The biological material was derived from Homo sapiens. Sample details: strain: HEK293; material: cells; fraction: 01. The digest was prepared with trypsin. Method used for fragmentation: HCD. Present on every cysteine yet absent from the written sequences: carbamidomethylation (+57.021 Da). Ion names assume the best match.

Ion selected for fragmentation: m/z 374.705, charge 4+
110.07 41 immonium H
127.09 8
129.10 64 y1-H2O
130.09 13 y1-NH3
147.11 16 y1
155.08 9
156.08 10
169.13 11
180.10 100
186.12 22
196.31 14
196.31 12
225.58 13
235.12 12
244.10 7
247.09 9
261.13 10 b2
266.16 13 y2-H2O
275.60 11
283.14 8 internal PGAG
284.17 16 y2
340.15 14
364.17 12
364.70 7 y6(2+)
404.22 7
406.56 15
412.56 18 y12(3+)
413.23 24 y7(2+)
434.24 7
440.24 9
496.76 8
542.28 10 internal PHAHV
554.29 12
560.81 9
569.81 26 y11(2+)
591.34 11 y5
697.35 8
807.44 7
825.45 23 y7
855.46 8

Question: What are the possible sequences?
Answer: IM[+15.9949]PGAGKPHAHVHK
Probability correct: 0.99

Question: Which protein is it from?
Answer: Inositol polyphosphate-5-phosphatase A (INPP5A, Q14642), residues 394 to 407.